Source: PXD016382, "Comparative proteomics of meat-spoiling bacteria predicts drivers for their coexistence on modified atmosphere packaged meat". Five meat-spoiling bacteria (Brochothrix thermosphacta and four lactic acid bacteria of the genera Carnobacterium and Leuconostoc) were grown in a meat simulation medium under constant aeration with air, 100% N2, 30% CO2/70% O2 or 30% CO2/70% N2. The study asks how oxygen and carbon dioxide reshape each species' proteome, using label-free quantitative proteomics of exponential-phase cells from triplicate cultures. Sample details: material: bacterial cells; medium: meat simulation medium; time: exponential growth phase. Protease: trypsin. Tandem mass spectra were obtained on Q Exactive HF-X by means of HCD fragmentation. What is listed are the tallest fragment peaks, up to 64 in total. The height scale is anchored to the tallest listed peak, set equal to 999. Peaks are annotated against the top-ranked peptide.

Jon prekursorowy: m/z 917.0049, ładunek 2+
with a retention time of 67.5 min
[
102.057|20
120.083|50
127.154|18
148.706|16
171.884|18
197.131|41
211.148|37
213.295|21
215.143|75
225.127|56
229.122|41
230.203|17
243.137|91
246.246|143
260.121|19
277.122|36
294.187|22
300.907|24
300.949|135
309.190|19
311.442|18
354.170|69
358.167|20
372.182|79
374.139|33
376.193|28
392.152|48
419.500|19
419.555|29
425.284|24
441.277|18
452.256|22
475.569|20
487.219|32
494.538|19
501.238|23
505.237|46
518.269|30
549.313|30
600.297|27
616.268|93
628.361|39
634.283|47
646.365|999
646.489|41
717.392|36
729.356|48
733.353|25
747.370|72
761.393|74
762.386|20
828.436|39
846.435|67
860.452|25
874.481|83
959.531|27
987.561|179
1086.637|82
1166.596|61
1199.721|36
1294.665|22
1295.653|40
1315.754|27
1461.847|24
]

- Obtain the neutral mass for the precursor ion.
  1831.995 Da, i.e. (m/z − 1.00728) × 2.

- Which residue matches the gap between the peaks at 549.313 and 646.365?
  With a residue mass of 97.053, proline (P) matches the gap of 97.052.

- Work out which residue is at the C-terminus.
  It is lysine (K).

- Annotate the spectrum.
  y4 452.256
y5 549.313
y6 646.365
y7 761.393
y8 874.481
y9 987.561
y10 1086.637
y11 1199.721
b2 243.137
b3 372.182
b5 634.283
b6 747.370
b7 846.435
b8 959.531
y6-H2O 628.361
b2-H2O 225.127
b3-H2O 354.170
b4-H2O 501.238
b5-H2O 616.268
b6-H2O 729.356
b7-H2O 828.436
a1 102.057
a2 215.143
int(DL) 229.122
int(EF) 277.122
int(EFD-H2O) 374.139
int(FDL) 376.193
int(EFD) 392.152
int(DLVI) 441.277
int(LEFD) 505.237
imm F 120.083

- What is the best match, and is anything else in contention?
  ELEFDLVILDPPSFAK
Assignment confidence: 0.99

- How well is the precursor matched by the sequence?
  The error is +18.8 ppm, given a calculated m/z of 916.9877.